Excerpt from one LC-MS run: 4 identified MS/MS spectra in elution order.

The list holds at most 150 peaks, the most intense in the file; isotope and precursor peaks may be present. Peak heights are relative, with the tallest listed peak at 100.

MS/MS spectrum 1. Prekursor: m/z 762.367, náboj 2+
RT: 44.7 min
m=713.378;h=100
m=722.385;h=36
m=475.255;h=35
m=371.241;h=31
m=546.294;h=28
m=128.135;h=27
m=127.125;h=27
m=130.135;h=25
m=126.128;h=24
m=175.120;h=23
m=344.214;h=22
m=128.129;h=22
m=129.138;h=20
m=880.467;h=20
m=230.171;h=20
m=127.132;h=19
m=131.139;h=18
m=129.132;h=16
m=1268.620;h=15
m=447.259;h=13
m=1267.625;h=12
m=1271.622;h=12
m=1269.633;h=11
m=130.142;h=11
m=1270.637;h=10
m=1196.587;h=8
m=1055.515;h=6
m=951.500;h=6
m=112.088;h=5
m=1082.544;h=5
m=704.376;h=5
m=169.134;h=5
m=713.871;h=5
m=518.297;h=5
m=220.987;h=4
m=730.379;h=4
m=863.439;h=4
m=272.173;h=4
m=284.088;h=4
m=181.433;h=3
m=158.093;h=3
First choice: [TMT6plex]-NMAPSQQS[Phospho]PVR
Est. probability: 98%
Competing matches: none
Organism: Mus musculus
Order not fixed by the main ion series: P4-S5, Q6-S8, P9-V10
Fragment assignments: 112.088 [imm(R-NH3)]; 126.128 [reporter]; 127.125 [reporter]; 127.132 [reporter]; 128.129 [reporter]; 128.135 [reporter]; 129.132 [reporter]; 129.138 [reporter]; 130.135 [reporter]; 130.142 [reporter]; 131.139 [reporter]; 158.093 [y1-NH3]; 175.120 [y1]; 230.171 [tag ion]; 344.214 [b1]; 371.241 [y3]; 447.259 [a2]; 475.255 [b2]; 518.297 [a3]; 546.294 [b3]; 713.378 [precursor-H3PO4²⁺]; 730.379 [b5]; 880.467 [y8-H3PO4]; 951.500 [y9-H3PO4]; 1055.515 [b8-H3PO4]; 1082.544 [y10-H3PO4]

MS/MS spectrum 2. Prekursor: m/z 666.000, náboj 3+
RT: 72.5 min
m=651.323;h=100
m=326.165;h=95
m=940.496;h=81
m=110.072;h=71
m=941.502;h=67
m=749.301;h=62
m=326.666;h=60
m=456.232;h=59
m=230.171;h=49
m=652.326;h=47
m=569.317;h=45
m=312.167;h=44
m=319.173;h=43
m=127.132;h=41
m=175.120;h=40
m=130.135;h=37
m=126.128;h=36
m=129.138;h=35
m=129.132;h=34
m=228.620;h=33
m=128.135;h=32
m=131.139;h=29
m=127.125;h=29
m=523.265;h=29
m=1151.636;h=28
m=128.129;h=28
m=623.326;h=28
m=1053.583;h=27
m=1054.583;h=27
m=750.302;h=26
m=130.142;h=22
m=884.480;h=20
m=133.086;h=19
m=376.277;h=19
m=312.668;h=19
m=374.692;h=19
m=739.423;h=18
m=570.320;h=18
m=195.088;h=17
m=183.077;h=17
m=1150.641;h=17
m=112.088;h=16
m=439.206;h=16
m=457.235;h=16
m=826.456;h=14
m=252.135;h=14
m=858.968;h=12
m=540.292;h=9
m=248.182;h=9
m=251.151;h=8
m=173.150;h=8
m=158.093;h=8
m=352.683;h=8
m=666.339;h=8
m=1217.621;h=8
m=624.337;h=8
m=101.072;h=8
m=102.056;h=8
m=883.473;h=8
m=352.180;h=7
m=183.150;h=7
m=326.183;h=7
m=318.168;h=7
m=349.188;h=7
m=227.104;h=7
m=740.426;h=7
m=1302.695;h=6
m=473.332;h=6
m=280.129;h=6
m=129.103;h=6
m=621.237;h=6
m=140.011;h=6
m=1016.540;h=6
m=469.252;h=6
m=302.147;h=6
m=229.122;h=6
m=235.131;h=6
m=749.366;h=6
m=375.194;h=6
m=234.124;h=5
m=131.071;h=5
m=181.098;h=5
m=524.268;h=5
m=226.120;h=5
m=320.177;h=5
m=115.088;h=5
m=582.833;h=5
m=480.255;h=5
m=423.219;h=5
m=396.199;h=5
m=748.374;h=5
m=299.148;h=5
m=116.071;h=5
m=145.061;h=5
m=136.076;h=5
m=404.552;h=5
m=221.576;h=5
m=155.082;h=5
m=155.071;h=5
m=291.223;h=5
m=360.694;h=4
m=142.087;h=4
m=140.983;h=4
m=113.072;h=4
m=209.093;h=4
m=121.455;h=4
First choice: [Acetyl]-AS[Phospho]PSRQPPLGGSGLLHGSR
Est. probability: 95%
Competing matches: [Acetyl]-ASPS[Phospho]RQPPLGGSGLLHGSR (prob. 5%)
The fragments leave the site open.
Organism: Mus musculus
Order not fixed by the main ion series: A1-R5, G13-L14, G17-S18
Fragment assignments under the best match: 101.072 [imm(Q)]; 110.072 [imm(H)]; 112.088 [imm(R-NH3)]; 126.128 [reporter]; 127.125 [reporter]; 127.132 [reporter]; 128.129 [reporter]; 128.135 [reporter]; 129.132 [reporter]; 129.138 [reporter]; 130.135 [reporter]; 130.142 [reporter]; 131.139 [reporter]; 145.061 [int. GS]; 158.093 [y1-NH3]; 175.120 [y1]; 183.077 [b2-H3PO4]; 195.088 [int. HG]; 226.120 [int. QP]; 228.620 [y4²⁺]; 229.122 [y4²⁺ iso1]; 251.151 [int. LH]; 280.129 [b3-H3PO4]; 302.147 [y3-NH3]; 319.173 [y3]; 320.177 [y3 iso1]; 326.165 [b6-H3PO4²⁺]; 326.666 [b6-H3PO4²⁺ iso1]; 374.692 [b7-H3PO4²⁺]; 375.194 [b7-H3PO4²⁺ iso1]; 423.219 [b8-H3PO4²⁺]; 439.206 [y4-NH3]; 456.232 [y4]; 457.235 [y4 iso1]; 469.252 [int. PSRQ]; 523.265 [b5-H3PO4]; 524.268 [b5-H3PO4 iso1]; 569.317 [y5]; 570.320 [y5 iso1]; 621.237 [b5]; 651.323 [b6-H3PO4]; 652.326 [b6-H3PO4 iso1]; 739.423 [y7]; 740.426 [y7 iso1]; 748.374 [b7-H3PO4]; 749.301 [b6]; 750.302 [b6 iso1]; 826.456 [y8]; 883.473 [y9]; 940.496 [y10]; 941.502 [y10 iso1]; 1053.583 [y11]; 1054.583 [y11 iso1]; 1150.641 [y12]

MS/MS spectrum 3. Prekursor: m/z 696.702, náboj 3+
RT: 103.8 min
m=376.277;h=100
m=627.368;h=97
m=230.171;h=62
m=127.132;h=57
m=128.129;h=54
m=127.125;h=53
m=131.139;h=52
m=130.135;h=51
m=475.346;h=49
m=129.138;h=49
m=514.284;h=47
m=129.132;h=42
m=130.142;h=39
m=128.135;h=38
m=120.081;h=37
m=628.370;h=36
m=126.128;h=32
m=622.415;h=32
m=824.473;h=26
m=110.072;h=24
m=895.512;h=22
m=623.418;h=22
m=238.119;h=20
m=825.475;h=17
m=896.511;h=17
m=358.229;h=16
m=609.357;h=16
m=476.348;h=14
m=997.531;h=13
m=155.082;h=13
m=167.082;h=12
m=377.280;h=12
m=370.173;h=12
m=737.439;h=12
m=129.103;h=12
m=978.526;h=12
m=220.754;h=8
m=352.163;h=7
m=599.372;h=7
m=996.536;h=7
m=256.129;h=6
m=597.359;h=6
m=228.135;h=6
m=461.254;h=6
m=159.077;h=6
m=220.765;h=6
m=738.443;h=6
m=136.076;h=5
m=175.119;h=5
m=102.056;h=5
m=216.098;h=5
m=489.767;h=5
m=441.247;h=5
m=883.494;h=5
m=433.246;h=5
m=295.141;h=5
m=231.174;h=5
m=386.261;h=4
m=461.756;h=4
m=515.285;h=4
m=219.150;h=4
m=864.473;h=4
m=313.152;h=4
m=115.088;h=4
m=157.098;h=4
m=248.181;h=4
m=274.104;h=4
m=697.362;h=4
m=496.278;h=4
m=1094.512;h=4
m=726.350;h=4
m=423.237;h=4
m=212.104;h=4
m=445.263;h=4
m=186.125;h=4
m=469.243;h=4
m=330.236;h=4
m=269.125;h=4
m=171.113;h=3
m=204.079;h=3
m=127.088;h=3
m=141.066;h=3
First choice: [TMT6plex]-QSS[Phospho]LPGTGGVASDFVK[TMT6plex]
Est. probability: 95%
Competing matches: none
Organism: Mus musculus
Order not fixed by the main ion series: S3-G9
Fragment assignments: 120.081 [imm(F)]; 126.128 [reporter]; 127.088 [int. PG-CO]; 127.125 [reporter]; 127.132 [reporter]; 128.129 [reporter]; 128.135 [reporter]; 129.103 [int. GV-CO]; 129.132 [reporter]; 129.138 [reporter]; 130.135 [reporter]; 130.142 [reporter]; 131.139 [reporter]; 141.066 [int. GT-H2O]; 155.082 [int. PG]; 157.098 [int. GV]; 159.077 [int. GT]; 171.113 [int. VA]; 216.098 [int. GTG]; 228.135 [int. GVA]; 230.171 [tag ion]; 231.174 [tag ion iso1]; 238.119 [int. PGT-H2O]; 256.129 [int. PGT]; 274.104 [int. ASD]; 313.152 [int. PGTG]; 330.236 [a1]; 358.229 [b1]; 370.173 [int. PGTGG]; 376.277 [y1]; 377.280 [y1 iso1]; 445.263 [b2]; 469.243 [int. PGTGGV]; 475.346 [y2]; 476.348 [y2 iso1]; 514.284 [b3-H3PO4]; 515.285 [b3-H3PO4 iso1]; 622.415 [y3]; 623.418 [y3 iso1]; 627.368 [b4-H3PO4]; 628.370 [b4-H3PO4 iso1]; 737.439 [y4]; 738.443 [y4 iso1]; 824.473 [y5]; 825.475 [y5 iso1]; 895.512 [y6]; 896.511 [y6 iso1]; 996.536 [b9-H3PO4]; 1094.512 [b9]

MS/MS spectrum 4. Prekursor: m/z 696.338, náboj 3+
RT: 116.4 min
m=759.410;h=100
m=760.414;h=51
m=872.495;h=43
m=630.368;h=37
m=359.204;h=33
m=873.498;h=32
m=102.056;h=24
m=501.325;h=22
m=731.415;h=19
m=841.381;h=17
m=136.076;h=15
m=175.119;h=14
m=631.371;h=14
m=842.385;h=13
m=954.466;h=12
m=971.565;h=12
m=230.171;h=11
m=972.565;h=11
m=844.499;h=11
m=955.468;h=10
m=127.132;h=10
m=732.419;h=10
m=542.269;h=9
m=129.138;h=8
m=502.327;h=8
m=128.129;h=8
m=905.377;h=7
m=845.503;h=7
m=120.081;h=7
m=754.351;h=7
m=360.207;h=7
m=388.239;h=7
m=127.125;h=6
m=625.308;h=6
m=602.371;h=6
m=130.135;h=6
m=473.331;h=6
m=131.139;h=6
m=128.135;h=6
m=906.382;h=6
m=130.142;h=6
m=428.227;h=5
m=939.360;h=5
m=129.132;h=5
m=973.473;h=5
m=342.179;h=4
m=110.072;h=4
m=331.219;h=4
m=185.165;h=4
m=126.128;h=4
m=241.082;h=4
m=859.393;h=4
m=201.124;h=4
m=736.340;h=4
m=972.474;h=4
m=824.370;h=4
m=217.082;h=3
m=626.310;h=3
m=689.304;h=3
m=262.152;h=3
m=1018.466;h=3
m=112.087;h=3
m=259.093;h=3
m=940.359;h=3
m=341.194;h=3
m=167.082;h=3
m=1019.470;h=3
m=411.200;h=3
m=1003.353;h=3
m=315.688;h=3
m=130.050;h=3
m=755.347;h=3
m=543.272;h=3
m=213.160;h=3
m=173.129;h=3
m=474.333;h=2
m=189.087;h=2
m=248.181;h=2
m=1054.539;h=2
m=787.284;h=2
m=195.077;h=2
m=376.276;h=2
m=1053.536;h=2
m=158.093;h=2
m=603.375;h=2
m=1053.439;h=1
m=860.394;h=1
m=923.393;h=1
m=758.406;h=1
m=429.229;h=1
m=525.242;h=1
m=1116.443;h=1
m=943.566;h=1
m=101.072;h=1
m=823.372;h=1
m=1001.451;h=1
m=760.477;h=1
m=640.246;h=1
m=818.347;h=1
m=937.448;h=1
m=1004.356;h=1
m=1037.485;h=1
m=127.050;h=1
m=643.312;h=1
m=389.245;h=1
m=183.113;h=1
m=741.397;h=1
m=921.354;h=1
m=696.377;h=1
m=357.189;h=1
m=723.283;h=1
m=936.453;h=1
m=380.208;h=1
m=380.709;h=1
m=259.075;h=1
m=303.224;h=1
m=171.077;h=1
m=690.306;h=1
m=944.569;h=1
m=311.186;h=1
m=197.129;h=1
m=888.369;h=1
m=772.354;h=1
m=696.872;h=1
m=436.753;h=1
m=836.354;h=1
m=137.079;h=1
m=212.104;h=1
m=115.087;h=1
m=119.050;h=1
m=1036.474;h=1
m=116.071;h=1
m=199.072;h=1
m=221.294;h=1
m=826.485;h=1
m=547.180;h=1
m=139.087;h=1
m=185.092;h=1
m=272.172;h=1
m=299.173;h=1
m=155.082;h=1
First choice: [TMT6plex]-TGLEELVLSEM[Oxidation]NS[Phospho]PSR
Est. probability: 99%
Competing matches: none
Organism: Mus musculus
Order not fixed by the main ion series: S9-E10, N12-S13
Fragment assignments: 102.056 [imm(E)]; 112.087 [imm(R-NH3)]; 126.128 [reporter]; 127.125 [reporter]; 127.132 [reporter]; 128.129 [reporter]; 128.135 [reporter]; 129.132 [reporter]; 129.138 [reporter]; 130.135 [reporter]; 130.142 [reporter]; 131.139 [reporter]; 158.093 [y1-NH3]; 167.082 [int. PS-H2O]; 173.129 [int. LS-CO]; 175.119 [y1]; 183.113 [int. LS-H2O]; 185.092 [int. PS]; 185.165 [int. LV-CO]; 189.087 [int. SE-CO]; 199.072 [int. SE-H2O]; 201.124 [int. LS]; 213.160 [int. LV]; 217.082 [int. SE]; 230.171 [tag ion]; 241.082 [int. EE-H2O]; 259.093 [int. EE]; 262.152 [y2]; 303.224 [a1]; 331.219 [b1]; 341.194 [y3-H2O]; 342.179 [y3-NH3]; 359.204 [y3]; 360.207 [y3 iso1]; 388.239 [b2]; 389.245 [b2 iso1]; 428.227 [y4-H3PO4]; 429.229 [y4-H3PO4 iso1]; 473.331 [a3]; 474.333 [a3 iso1]; 501.325 [b3]; 502.327 [b3 iso1]; 542.269 [y5-H3PO4]; 543.272 [y5-H3PO4 iso1]; 602.371 [a4]; 603.375 [a4 iso1]; 630.368 [b4]; 631.371 [b4 iso1]; 640.246 [y5]; 689.304 [y6-H3PO4]; 690.306 [y6-H3PO4 iso1]; 723.283 [y6-CH4SO]; 731.415 [a5]; 732.419 [a5 iso1]; 741.397 [b5-H2O]; 759.410 [b5]; 760.414 [b5 iso1]; 787.284 [y6]; 818.347 [y7-H3PO4]; 841.381 [y14-H2O²⁺]; 844.499 [a6]; 845.503 [a6 iso1]; 872.495 [b6]; 873.498 [b6 iso1]; 905.377 [y8-H3PO4]; 906.382 [y8-H3PO4 iso1]; 939.360 [y8-CH4SO]; 940.359 [y8-CH4SO iso1]; 943.566 [a7]; 944.569 [a7 iso1]; 971.565 [b7]; 972.565 [b7 iso1]; 1003.353 [y8]; 1004.356 [y8 iso1]; 1018.466 [y9-H3PO4]; 1019.470 [y9-H3PO4 iso1]; 1116.443 [y9]

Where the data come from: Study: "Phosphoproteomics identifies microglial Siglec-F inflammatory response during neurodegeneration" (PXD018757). The sample under study is from Mus musculus. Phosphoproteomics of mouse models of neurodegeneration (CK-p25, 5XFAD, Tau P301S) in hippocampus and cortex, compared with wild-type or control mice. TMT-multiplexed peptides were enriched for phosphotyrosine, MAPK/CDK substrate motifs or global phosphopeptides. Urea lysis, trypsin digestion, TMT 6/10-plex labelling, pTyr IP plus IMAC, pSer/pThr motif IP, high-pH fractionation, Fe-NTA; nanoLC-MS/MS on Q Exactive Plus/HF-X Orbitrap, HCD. Sample conditions: method: TMT labelled, phosphopeptide enrichment, LC-MS/MS. Cleavage enzyme: trypsin. For these spectra the fragmentation method was HCD.